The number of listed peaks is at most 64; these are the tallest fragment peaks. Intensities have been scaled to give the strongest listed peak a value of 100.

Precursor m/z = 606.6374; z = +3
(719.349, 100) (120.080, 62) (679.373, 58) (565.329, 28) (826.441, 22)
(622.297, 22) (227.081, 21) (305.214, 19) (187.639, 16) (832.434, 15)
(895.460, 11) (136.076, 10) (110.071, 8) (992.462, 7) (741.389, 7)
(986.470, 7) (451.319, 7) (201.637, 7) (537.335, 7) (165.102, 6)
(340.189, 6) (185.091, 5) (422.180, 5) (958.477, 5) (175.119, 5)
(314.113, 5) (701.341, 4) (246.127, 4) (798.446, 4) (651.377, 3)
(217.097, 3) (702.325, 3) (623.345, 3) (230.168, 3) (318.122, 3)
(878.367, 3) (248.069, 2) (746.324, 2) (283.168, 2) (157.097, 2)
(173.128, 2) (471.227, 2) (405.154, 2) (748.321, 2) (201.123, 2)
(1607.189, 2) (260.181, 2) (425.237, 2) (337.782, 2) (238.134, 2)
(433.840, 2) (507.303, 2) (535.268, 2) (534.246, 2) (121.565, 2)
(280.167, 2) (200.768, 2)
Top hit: (+304.21)-PYNFC(+57.02)LPSLSC(+57.02)R
P(correct): 99%
PTMs: a TMTpro tag on the N-terminus, carbamidomethylation on C5 and carbamidomethylation on C11
Formula: C74[13C]7H125N19[15N]2O22S2
Theoretical neutral mass: 1816.8925 Da
Precursor mass error: -1.2 ppm
Matched intensity: 75%
Stretches of unproven order: P1-Y2, S10-C11
Peak annotations: 175.119 y1 +R; 422.180 y3 +SC(+57.02); 535.268 y4 +L; 622.297 y5 +S; 719.349 y6 +P; 832.434 y7 +L; 992.462 y8 +C(+57.02); 565.329 b2 +(+304.21)-PY; 679.373 b3 +N; 826.441 b4 +F; 986.470 b5 +C(+57.02); 318.122 y2-NH3; 405.154 y3-NH3; 701.341 y6-H2O; 702.325 y6-NH3; 537.335 a2; 651.377 a3; 798.446 a4; 958.477 a5; 157.097 internal PS-CO; 173.128 internal SL-CO; 185.091 internal PS; 201.123 internal SL; 248.069 internal SC(+57.02); 120.080 immonium F; 136.076 immonium Y; 305.214 tag ion

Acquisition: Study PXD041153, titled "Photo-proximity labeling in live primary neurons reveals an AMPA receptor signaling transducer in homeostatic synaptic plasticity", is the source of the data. The sample was obtained from Rattus norvegicus. The sample: material: primary neurons. The proteins had been digested by trypsin. Run on Orbitrap Exploris 480. The software merged each recognised isotope cluster into one peak at charge 1.